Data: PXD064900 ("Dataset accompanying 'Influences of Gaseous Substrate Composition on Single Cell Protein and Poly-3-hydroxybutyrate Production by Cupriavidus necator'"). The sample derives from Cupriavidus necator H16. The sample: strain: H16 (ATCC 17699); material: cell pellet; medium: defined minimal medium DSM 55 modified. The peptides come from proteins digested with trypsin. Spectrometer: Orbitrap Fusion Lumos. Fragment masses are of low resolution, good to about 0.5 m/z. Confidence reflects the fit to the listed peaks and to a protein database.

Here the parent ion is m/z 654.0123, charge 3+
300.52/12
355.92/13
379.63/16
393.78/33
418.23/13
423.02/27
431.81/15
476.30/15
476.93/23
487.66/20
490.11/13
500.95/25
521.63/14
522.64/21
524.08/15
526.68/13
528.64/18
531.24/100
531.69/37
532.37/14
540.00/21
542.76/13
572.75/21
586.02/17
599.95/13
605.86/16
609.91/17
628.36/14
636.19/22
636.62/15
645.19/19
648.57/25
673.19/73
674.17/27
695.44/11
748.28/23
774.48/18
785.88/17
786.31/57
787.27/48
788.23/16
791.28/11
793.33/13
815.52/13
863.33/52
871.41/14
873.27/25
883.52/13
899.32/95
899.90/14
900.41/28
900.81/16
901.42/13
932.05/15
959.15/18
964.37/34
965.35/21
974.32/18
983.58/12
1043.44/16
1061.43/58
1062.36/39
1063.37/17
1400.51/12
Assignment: M[+15.9949]FQHILLPTDGSELSKK
Match probability: 0.99
Molecular formula: C87H142N22O27S
Calculated mass: 1959.0135 Da
Bond coverage: 7 of 16
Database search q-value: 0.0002
Assigned peaks:
ion	m/z
b6^2+	393.78
b3	423.02
y10^2+	531.24
a5	645.19
b5	673.19
b5 M+1	674.17
y7	748.28
b6	786.31
y8	863.33
a7	871.41
b7	899.32
y9	964.37
y9 M+1	965.35
y10-18	1043.44
y10	1061.43
y10 M+1	1062.36